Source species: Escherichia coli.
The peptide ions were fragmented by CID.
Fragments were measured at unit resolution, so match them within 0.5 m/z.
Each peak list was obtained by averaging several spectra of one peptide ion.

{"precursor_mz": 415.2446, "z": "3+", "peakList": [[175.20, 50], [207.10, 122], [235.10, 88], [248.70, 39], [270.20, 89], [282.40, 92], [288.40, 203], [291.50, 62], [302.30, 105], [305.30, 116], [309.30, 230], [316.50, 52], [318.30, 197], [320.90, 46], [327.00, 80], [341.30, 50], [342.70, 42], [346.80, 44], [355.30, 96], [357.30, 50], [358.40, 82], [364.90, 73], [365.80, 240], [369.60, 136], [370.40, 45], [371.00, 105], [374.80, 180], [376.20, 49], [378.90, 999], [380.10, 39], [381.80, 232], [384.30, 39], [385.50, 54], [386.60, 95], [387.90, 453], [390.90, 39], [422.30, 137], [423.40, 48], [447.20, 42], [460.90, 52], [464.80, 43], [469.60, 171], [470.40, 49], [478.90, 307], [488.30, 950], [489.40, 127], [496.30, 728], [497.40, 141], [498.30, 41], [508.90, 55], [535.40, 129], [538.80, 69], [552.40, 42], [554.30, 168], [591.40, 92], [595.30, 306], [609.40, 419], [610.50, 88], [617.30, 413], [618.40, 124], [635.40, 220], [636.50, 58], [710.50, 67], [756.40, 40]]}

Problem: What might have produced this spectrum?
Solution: RLPELM[Oxidation]SLLR 99%

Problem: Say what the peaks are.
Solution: 175.20 (y1) | 248.70 (b4^2) | 270.20 (b2) | 305.30 (b5^2) | 309.30 (y5-H2O^2) | 318.30 (y5^2) | 374.80 (y6^2) | 378.90 (b6^2) | 384.30 (y3-NH3) | 422.30 (b7^2) | 478.90 (b8^2) | 488.30 (y4) | 489.40 (y4 M+1) | 496.30 (b4) | 497.40 (b4 M+1) | 535.40 (b9^2 or y9-H2O^2) | 591.40 (b5-H2O) | 609.40 (b5) | 610.50 (b5 M+1) | 635.40 (y5) | 636.50 (y5 M+1) | 756.40 (b6)

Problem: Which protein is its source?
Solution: Phosphopentomutase (deoB, P0A6K6), residues 328 to 337.

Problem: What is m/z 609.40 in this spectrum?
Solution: m/z 609.40, ion b5, the first 5 residues (RLPEL), charge 1+.